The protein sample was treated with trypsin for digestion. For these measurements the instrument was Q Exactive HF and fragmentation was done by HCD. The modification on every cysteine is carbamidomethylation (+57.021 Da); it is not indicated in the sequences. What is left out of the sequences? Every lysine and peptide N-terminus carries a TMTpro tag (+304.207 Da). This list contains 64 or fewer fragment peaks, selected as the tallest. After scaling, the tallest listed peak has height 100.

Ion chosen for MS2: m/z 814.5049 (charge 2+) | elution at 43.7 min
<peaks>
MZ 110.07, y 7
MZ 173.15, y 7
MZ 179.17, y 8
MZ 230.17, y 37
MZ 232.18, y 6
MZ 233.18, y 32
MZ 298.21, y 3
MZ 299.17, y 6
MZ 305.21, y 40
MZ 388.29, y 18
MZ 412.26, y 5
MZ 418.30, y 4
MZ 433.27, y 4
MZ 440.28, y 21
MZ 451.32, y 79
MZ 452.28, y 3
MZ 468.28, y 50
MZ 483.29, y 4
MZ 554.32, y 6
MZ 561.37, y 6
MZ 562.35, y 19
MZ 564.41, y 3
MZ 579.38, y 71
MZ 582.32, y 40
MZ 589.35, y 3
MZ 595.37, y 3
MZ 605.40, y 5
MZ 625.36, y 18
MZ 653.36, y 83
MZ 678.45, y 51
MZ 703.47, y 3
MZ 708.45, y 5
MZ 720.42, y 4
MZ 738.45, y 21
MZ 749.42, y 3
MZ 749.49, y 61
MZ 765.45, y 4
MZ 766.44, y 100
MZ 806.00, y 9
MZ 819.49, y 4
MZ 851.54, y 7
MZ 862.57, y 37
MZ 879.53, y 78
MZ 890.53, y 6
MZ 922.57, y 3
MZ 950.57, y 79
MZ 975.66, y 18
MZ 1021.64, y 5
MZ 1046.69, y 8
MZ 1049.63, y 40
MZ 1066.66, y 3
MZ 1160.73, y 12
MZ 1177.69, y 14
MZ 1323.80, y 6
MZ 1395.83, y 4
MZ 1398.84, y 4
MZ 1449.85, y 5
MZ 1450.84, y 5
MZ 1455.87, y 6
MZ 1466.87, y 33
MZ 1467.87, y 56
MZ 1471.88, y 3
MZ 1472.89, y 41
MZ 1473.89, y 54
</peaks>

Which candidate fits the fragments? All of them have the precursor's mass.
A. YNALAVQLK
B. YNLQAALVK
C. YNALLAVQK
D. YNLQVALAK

(C)
How many b and y ions match? 11 for A, 6 for B, 16 for C and 6 for D.

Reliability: high
Fragment matches:
b4 766.44
b3 653.36
y1 451.32
b6 950.57
b5 879.53
y2 579.38
y4 749.49
y3 678.45
b1 468.28
b2 582.32
whole tag 305.21
b7 1049.63
y5 862.57
a4 738.45
a1 440.28
y2-NH3 562.35
y6 975.66
a3 625.36
b8 1177.69
y8 1160.73
precursor-NH3++ 806.00
y7 1046.69
a2 554.32
y2-H2O 561.37
internal-NAL 299.17
a7 1021.64
internal-NALL 412.26
internal-ALL 298.21
a6 922.57
b4-NH3 749.42